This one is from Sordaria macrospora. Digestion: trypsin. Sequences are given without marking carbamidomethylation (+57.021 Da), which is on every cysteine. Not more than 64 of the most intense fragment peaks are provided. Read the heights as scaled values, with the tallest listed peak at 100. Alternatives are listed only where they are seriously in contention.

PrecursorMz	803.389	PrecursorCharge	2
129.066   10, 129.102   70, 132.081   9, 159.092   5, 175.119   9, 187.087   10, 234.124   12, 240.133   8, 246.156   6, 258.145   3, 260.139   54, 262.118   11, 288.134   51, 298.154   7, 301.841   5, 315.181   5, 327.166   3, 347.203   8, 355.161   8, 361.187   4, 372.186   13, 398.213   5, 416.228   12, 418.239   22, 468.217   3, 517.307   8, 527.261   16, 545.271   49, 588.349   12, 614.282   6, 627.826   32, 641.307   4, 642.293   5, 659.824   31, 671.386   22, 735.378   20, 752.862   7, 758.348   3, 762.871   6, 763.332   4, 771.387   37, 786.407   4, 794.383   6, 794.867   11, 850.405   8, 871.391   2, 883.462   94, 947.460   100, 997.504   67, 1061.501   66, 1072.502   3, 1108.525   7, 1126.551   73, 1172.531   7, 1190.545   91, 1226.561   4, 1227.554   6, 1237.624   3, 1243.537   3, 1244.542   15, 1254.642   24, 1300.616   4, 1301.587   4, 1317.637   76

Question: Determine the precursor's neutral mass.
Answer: Multiplying (m/z − 1.00728) by 2 gives a neutral mass of 1604.763 Da.

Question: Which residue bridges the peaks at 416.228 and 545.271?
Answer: A residue mass of 129.043, that of glutamate (E), matches the observed gap of 129.043.

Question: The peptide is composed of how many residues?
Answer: It contains 14 residues.

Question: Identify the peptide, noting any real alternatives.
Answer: TWKENPDM[Oxidation]AVATAR, high

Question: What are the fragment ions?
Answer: {"947.460": "y9+", "883.462": "y9-CH4SO+", "1190.545": "y11+", "1126.551": "y11-CH4SO+", "997.504": "y10-CH4SO+", "1061.501": "y10+", "260.139": "a2+", "288.134": "b2+", "545.271": "b4+", "771.387": "precursor-CH4SO++", "627.826": "y12-CH4SO++", "659.824": "y12++", "1254.642": "y12-CH4SO+", "418.239": "y4+", "671.386": "y7-CH4SO+", "735.378": "y7+", "527.261": "b4-H2O+", "372.186": "internal-KEN", "416.228": "b3+", "588.349": "y6+", "794.867": "precursor-NH3++", "175.119": "y1+", "517.307": "y5+", "850.405": "y8+", "240.133": "internal-KE-H2O", "347.203": "y3+", "752.862": "y13++", "1172.531": "y11-H2O+", "794.383": "precursor-H2O++", "246.156": "y2+", "315.181": "internal-WK", "642.293": "b5-NH3+", "159.092": "W immonium", "1300.616": "y12-H2O+", "786.407": "y8-CH4SO+", "641.307": "b5-H2O+", "258.145": "internal-KE", "871.391": "b7+"}

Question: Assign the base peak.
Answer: You are looking at y9+ at m/z 947.460, which corresponds to the last 9 residues (PDMAVATAR), charge 1+.